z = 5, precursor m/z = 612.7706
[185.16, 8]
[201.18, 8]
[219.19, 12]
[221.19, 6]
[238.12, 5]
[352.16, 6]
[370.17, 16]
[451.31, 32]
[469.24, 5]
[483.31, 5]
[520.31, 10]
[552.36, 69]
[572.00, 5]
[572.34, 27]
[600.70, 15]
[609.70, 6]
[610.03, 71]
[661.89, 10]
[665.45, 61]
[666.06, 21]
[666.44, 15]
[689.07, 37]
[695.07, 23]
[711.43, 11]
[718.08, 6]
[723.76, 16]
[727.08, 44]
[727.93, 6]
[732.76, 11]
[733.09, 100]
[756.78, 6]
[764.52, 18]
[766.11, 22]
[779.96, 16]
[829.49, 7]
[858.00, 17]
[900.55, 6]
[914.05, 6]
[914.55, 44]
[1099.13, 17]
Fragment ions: 370.17: int. PASN, 451.31: y(1), 469.24: int. PASNV, 483.31: b(3)²⁺, 520.31: b(9)³⁺, 552.36: y(2), 572.34: b(11)³⁺, 610.03: b(12)³⁺, 661.89: b(7)²⁺, 665.45: y(3), 666.06: b(14)³⁺, 666.44: y(3) M+1, 695.07: b(15)³⁺, 711.43: b(8)²⁺, 733.09: b(16)³⁺, 764.52: y(4), 766.11: b(17)³⁺, 779.96: b(9)²⁺, 829.49: b(10)²⁺, 858.00: b(11)²⁺, 914.55: b(12)²⁺, 1099.13: b(16)²⁺
Putative IDs: {"[iTRAQ8plex]-EK[iTRAQ8plex]VTGAQVHVGIPASNVVITK[iTRAQ8plex]": 0.99}
PTMs: an iTRAQ 8-plex tag on the N-terminus, an iTRAQ 8-plex tag on K2 and an iTRAQ 8-plex tag on K21
Molecular formula: C116[13C]21H235N36[15N]3O38
Intensity explained: 75%
Bonds covered: 14 of 20

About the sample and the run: Sample source (organism): Phaeodactylum tricornutum. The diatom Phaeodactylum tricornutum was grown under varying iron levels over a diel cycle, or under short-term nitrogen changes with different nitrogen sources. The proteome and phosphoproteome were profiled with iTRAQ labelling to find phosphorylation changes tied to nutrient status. Conditions of this sample: material: cells; fraction: fraction 4. What were the spectra measured on? LTQ Orbitrap Velos.